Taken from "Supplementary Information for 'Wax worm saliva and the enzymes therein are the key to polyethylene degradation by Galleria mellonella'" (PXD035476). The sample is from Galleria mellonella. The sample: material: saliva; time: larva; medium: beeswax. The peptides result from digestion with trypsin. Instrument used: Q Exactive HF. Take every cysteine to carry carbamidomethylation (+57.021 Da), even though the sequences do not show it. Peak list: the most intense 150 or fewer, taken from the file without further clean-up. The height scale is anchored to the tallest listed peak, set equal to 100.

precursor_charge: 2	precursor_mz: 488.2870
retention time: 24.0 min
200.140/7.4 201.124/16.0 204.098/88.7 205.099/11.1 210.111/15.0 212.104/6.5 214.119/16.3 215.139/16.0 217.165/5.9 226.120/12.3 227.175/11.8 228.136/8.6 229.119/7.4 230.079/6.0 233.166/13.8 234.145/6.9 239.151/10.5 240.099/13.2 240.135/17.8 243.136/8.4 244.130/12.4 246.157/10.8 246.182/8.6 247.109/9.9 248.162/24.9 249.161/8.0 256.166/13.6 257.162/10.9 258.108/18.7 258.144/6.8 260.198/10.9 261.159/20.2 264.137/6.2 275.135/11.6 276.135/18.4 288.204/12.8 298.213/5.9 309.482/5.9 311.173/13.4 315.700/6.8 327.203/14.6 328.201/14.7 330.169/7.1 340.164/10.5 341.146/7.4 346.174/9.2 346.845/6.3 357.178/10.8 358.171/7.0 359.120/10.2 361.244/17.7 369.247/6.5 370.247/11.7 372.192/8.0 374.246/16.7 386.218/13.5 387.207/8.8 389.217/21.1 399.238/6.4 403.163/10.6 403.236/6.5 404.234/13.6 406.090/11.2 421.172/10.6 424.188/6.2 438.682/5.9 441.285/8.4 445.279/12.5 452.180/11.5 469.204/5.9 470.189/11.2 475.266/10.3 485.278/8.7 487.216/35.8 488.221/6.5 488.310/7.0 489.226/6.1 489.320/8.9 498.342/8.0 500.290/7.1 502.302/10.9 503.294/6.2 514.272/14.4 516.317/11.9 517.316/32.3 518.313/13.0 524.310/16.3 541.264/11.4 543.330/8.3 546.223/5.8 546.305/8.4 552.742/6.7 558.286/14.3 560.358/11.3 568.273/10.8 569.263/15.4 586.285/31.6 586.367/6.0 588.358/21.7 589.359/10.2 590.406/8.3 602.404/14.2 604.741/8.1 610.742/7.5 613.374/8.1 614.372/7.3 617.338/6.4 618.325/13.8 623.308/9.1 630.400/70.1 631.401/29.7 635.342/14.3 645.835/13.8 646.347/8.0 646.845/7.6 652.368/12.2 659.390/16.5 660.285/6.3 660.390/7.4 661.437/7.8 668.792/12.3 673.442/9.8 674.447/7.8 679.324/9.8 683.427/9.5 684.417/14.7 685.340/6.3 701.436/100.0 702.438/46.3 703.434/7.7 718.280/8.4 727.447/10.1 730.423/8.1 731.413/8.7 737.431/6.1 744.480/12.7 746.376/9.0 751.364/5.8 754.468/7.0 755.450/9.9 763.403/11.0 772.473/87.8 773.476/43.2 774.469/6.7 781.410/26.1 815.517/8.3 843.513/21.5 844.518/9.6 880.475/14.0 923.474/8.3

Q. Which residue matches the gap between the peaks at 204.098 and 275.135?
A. They sit 71.037 apart, and that matches alanine (A) (residue mass 71.037).

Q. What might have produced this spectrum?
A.
  KQFLLAAAN: near certain

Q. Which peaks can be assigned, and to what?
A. 204.098: y2 | 214.119: internal-AAA | 239.151: b2-H2O | 240.135: b2-NH3 | 256.166: internal-LAA | 257.162: b2 | 258.108: y3-NH3 | 275.135: y3 | 298.213: internal-LLA | 315.700: b5++ | 327.203: internal-LAAA | 346.174: y4 | 374.246: internal-FLL | 386.218: b3-H2O | 387.207: b3-NH3 | 389.217: internal-QFL | 404.234: b3 | 445.279: internal-FLLA | 489.320: a4 | 500.290: b4-NH3 | 502.302: internal-QFLL | 517.316: b4 | 602.404: a5 | 613.374: b5-NH3 | 630.400: b5 | 631.401: b5 13C | 673.442: a6 | 674.447: a6 13C | 683.427: b6-H2O | 684.417: b6-NH3 | 701.436: b6 | 702.438: b6 13C | 744.480: a7 | 754.468: b7-H2O | 755.450: b7-NH3 | 772.473: b7 | 773.476: b7 13C | 815.517: a8 | 843.513: b8 | 844.518: b8 13C